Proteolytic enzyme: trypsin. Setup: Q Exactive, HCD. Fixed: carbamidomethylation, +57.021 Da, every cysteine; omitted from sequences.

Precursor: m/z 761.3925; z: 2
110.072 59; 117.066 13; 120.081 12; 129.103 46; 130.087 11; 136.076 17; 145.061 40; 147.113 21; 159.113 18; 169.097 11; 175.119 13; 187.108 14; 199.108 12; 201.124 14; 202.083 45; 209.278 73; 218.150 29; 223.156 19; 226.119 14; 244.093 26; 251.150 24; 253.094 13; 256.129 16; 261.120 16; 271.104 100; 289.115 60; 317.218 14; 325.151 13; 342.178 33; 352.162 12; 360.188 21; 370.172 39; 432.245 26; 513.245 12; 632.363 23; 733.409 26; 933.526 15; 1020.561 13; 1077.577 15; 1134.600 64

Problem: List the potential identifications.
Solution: SGGSVGGSSLTSLDVAK
Confidence: 99%

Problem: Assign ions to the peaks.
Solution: a2+ at 117.066, y1-H2O+ at 129.103, y1-NH3+ at 130.087, b2+ at 145.061, y1+ at 147.113, int. SV-CO at 159.113, int. SV-H2O at 169.097, int. SV at 187.108, y2-NH3+ at 201.124, b3+ at 202.083, y2+ at 218.150, a4+ at 261.120, b4-H2O+ at 271.104, b4+ at 289.115, y3+ at 317.218, b5-H2O+ at 370.172, y4+ at 432.245, y6+ at 632.363, y7+ at 733.409, y9+ at 933.526, y10+ at 1020.561, y11+ at 1077.577, y12+ at 1134.600

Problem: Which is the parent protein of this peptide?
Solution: Metalloendopeptidase (A0A1I8JKB8), residues 544 to 560 (other genes whose proteins hold it: 1).

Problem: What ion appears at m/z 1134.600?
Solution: m/z 1134.600 is assigned as y12+, that is, the last 12 residues (GGSSLTSLDVAK), charge 1+.

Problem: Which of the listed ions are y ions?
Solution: y1, y2, y3, y4, y6, y7, y9, y10, y11 and y12.